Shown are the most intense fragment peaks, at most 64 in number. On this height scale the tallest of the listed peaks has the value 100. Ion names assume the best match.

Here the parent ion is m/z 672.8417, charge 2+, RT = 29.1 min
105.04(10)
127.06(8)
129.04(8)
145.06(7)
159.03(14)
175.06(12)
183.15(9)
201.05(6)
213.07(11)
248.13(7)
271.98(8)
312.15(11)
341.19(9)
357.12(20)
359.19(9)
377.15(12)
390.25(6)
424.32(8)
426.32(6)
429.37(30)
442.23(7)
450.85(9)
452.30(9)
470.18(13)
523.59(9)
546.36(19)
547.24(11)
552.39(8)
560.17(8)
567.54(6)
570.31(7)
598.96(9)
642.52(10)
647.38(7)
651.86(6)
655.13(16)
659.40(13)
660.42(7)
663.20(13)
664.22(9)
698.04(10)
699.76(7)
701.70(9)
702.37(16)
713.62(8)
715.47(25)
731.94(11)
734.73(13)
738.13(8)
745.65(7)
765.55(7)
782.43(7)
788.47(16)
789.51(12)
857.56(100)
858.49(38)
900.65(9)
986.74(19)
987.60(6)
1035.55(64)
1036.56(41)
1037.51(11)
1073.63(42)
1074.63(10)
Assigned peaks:
175.06,y1
560.17,y4
647.38,y5
857.56,y7
429.37,y7^2
986.74,y8
1073.63,y9
159.03,b2
359.19,b4
341.19,b4-H2O
470.18,b5-H2O
567.54,b6-H2O
858.49,y7 M+1
987.60,y8 M+1
1074.63,y9 M+1
Peptide call: TGLSEPLSQQER (0.99)
Chemical formula: C55H93N17O22
Calculated mass: 1343.6681 Da
Precursor mass error: +0.5 ppm
Source protein: Transmembrane protein (TGME49_269260, S8EY50)
Location: 515-526
Protein's organism: Toxoplasma gondii
Observed mass: 1343.669 Da
Order not shown by the fragments: T1-G2, P6-L7, Q9-E11

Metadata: The sample analysed here came from Toxoplasma gondii. The peptides come from proteins digested with trypsin. Measurements were performed with Orbitrap Eclipse as the instrument. Fragment tolerance: 0.5 m/z.